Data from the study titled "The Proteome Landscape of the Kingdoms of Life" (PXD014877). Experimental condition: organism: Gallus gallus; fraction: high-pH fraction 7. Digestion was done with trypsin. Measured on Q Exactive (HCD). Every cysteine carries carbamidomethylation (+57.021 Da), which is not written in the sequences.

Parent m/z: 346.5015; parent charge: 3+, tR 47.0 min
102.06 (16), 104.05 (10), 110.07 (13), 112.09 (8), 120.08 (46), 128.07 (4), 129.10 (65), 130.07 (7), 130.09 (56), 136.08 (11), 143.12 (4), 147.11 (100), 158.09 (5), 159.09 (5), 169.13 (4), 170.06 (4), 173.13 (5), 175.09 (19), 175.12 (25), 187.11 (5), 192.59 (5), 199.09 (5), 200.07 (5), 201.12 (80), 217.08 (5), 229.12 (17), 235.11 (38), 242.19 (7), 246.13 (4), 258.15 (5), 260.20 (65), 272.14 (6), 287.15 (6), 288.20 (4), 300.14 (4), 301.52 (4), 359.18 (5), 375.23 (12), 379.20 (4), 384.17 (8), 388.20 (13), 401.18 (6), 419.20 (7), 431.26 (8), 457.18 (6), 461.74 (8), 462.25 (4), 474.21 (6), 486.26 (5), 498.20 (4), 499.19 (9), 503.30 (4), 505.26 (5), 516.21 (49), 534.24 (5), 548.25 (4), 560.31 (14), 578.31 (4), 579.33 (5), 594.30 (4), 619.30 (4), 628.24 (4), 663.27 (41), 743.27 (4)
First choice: DFRDEDIK (very strong, 99%)
Modified residues: none; Calculated mass: 1036.4825 Da; Precursor error: +0.1 ppm; Matched intensity: 70%; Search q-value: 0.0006
Fragment ions:
102.06 16 Imm-E
104.05 10 unknown
110.07 13 unknown
112.09 8 Imm-R-NH3
120.08 46 Imm-F
128.07 4 unknown
129.10 65 y1-H2O
130.07 7 unknown
130.09 56 y1-NH3
136.08 11 unknown
143.12 4 unknown
147.11 100 y1
158.09 5 unknown
159.09 5 unknown
169.13 4 unknown
170.06 4 unknown
173.13 5 unknown
175.09 19 unknown
175.12 25 unknown
187.11 5 unknown
192.59 5 unknown
199.09 5 unknown
200.07 5 unknown
201.12 80 internal-DI-CO
217.08 5 unknown
229.12 17 internal-DI
235.11 38 a2
242.19 7 y2-H2O
246.13 4 unknown
258.15 5 unknown
260.20 65 y2
272.14 6 internal-RD
287.15 6 unknown
288.20 4 unknown
300.14 4 unknown
301.52 4 unknown
359.18 5 unknown
375.23 12 y3
379.20 4 y6-H2O 2+
384.17 8 unknown
388.20 13 y6 2+
401.18 6 unknown
419.20 7 b3
431.26 8 unknown
457.18 6 unknown
461.74 8 y7 2+
462.25 4 unknown
474.21 6 unknown
486.26 5 y4-H2O
498.20 4 unknown
499.19 9 unknown
503.30 4 unknown
505.26 5 unknown
516.21 49 internal-RDED
534.24 5 b4
548.25 4 unknown
560.31 14 unknown
578.31 4 unknown
579.33 5 unknown
594.30 4 unknown
619.30 4 y5
628.24 4 unknown
663.27 41 b5
743.27 4 unknown